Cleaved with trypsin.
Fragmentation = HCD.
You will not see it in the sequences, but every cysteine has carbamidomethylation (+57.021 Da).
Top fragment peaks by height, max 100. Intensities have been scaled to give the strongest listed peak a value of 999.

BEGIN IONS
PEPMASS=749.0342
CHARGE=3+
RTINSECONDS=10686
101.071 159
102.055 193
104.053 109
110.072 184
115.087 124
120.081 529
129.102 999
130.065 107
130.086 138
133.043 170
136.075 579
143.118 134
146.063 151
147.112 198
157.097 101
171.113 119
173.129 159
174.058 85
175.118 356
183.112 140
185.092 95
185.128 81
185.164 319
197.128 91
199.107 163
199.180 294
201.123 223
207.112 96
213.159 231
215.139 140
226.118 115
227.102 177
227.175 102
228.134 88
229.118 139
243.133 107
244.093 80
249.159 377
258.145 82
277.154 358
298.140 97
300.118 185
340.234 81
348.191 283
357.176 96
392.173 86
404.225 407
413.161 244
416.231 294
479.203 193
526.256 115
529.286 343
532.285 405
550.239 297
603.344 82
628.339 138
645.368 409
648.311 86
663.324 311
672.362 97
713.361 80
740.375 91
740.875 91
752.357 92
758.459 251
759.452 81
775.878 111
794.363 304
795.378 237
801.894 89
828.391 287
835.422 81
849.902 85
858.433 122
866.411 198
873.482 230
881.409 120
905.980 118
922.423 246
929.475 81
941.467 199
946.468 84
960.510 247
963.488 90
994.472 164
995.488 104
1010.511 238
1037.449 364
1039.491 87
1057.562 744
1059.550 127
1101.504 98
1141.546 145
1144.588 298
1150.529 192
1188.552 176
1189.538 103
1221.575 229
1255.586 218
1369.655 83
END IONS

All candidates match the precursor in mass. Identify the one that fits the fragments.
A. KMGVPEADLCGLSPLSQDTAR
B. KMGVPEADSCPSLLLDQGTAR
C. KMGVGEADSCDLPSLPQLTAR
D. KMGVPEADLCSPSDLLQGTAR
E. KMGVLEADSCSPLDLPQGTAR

Choose D, KMGVPEADLCSPSDLLQGTAR.

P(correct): 0.99
Fragment ions: 101.071 (imm. Q); 102.055 (imm. E); 104.053 (imm. M); 133.043 (imm. C(cam)); 175.118 (y1); 298.140 (PEA internal); 300.118 (PSD internal); 404.225 (y4); 416.231 (b4); 529.286 (y10++); 532.285 (y5); 628.339 (y6-NH3); 645.368 (y6); 713.361 (b7); 758.459 (y7); 828.391 (b8); 873.482 (y8); 941.467 (b9); 960.510 (y9); 1057.562 (y10); 1101.504 (b10); 1144.588 (y11); 1188.552 (b11)